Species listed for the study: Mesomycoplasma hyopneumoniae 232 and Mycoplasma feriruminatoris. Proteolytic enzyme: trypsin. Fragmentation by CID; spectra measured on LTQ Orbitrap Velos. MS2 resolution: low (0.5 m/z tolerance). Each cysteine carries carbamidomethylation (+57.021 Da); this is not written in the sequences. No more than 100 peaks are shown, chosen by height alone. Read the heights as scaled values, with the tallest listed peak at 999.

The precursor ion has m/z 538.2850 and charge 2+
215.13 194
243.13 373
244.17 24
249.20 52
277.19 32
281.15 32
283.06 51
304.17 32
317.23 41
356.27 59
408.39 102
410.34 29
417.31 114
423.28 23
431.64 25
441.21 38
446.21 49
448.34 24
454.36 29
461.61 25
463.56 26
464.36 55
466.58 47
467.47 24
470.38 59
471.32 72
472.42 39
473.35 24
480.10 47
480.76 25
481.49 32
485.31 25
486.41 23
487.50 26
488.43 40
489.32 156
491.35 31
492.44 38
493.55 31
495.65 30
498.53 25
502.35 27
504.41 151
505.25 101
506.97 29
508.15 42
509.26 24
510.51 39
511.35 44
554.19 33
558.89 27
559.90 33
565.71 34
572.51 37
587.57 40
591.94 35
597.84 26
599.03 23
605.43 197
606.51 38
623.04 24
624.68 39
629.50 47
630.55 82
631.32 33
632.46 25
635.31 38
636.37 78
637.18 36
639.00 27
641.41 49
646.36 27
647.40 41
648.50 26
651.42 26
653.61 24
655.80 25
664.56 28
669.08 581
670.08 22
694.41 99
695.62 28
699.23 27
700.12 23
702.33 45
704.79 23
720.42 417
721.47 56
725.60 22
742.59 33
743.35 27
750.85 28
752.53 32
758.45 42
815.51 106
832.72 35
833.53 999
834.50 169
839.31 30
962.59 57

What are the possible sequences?
LEIDTSIER
ID confidence: 99%
Alternative assignments: none

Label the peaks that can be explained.
833.53  y7
720.42  y6
243.13  b2
605.43  y5
215.13  a2
834.50  y7 iso1
504.41  y4
417.31  y3
815.51  y7-18
408.39  y7-18^2
471.32  b4
356.27  b3
962.59  y8
721.47  y6 iso1
641.41  b6-18
606.51  y5 iso1
304.17  y2

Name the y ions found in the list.
y2, y3, y4, y5, y6, y7 and y8.

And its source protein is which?
DUF1410 domain-containing protein (mhp446, Q600K9, Mesomycoplasma hyopneumoniae), residues 1109 to 1117.

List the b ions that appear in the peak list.
b2, b3 and b4.